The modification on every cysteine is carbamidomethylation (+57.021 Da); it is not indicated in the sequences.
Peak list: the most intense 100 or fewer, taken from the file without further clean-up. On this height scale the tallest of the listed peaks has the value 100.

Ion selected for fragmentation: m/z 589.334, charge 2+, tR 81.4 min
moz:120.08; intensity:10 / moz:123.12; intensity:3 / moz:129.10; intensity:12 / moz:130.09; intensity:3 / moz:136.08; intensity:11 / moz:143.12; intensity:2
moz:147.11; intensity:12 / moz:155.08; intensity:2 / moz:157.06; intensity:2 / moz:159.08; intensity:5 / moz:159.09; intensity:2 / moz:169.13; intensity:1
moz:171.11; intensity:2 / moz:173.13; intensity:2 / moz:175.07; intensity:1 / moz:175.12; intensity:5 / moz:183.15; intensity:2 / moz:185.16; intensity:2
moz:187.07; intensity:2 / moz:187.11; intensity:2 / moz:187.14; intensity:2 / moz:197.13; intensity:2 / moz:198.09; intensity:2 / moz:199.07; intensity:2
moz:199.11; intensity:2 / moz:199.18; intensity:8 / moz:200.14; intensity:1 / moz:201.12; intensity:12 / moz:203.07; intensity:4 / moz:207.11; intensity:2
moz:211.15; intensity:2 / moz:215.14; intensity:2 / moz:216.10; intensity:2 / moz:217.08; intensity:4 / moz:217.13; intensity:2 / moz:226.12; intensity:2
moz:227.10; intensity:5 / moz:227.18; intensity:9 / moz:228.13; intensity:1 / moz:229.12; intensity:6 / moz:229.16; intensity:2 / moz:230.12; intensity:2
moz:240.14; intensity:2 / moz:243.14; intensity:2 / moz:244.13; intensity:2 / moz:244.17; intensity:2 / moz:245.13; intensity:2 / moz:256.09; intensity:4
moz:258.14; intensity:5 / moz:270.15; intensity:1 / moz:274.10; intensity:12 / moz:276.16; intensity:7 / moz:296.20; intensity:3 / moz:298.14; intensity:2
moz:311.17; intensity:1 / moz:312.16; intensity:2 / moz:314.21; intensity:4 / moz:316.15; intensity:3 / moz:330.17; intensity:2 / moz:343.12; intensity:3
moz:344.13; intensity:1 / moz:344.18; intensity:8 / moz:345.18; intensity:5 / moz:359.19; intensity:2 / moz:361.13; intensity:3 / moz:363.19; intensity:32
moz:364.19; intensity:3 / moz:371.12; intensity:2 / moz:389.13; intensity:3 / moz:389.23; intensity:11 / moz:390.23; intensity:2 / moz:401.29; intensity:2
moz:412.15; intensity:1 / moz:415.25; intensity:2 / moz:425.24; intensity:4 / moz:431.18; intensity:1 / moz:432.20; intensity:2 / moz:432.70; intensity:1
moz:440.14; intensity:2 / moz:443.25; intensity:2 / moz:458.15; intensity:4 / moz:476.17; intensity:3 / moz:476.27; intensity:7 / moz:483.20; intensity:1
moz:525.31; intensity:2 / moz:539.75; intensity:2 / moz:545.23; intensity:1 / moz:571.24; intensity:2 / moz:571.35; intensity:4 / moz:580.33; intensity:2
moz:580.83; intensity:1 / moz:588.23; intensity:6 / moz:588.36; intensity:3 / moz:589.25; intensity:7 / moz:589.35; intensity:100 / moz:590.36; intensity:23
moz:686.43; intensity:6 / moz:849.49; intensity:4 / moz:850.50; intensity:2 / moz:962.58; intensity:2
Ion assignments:
175.12  y(1)
401.29  y(3)
686.43  y(6)
849.49  y(7)
425.24  y(7)^2
962.58  y(8)
525.31  y(9)^2
216.10  b(2)
198.09  b(2)-H2O
199.07  b(2)-NH3
311.17  b(3)-H2O
312.16  b(3)-NH3
580.33  prec-H2O^2
136.08  imm. Y
580.83  prec-H2O^2 13C
850.50  y(7) 13C
Assignment: QSLYGIDILR
Confidence in the match: 90%
Molecular formula: C53H88N14O16
Theoretical neutral mass: 1176.6503 Da
Backbone bonds with an ion: 6 of 9
Precursor neutral mass: 1176.653 Da

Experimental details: Sample source (organism): Sporothrix sp. Digestion: trypsin. Instrument: Orbitrap Exploris 480, HCD.